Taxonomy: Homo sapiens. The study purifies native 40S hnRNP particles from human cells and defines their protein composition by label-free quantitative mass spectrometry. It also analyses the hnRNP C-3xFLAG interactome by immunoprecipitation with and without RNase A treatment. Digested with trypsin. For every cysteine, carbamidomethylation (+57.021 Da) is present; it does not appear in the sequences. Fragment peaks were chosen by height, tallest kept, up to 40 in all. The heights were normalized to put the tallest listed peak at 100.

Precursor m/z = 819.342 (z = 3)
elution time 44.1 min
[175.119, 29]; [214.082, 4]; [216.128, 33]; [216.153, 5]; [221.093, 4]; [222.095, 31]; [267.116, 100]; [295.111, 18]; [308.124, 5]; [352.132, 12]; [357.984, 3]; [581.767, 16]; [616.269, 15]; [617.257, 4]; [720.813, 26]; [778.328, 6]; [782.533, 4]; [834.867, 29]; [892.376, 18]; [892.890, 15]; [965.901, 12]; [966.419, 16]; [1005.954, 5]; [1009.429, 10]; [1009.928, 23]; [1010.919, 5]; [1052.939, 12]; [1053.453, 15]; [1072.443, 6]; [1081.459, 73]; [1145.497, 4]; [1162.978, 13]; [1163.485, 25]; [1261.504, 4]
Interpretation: MYGSSFDLDYDFQRDYYDR
Posterior probability: 99%
Competing matches: -
Formula: C110H146N26O37S
Calculated monoisotopic mass: 2455.0063 Da
Matched intensity: 76%
Bonds covered: 12 of 18
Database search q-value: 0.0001
Protein: Isoform C1 of Heterogeneous nuclear ribonucleoproteins C1/C2 (HNRNPC, P07910-2)
Position in protein: 104-122
Neutral mass: 2455.004 Da
Residues the ladder does not order: Y10-D11, F12-D15, Y16-D18
Fragment matches: 175.119 (y1); 221.093 (internal-YG); 267.116 (a2); 295.111 (b2); 308.124 (internal-YGS); 352.132 (b3); 581.767 (y8 2+); 616.269 (y4); 720.813 (y10 2+); 778.328 (y11 2+); 834.867 (y12 2+); 892.376 (y13 2+); 965.901 (y14 2+); 1009.429 (y15 2+); 1009.928 (y15 2+ isotope); 1052.939 (y16 2+); 1072.443 (y17-H2O 2+); 1081.459 (y17 2+); 1145.497 (y8-NH3); 1162.978 (y18 2+); 1163.485 (y18 2+ isotope)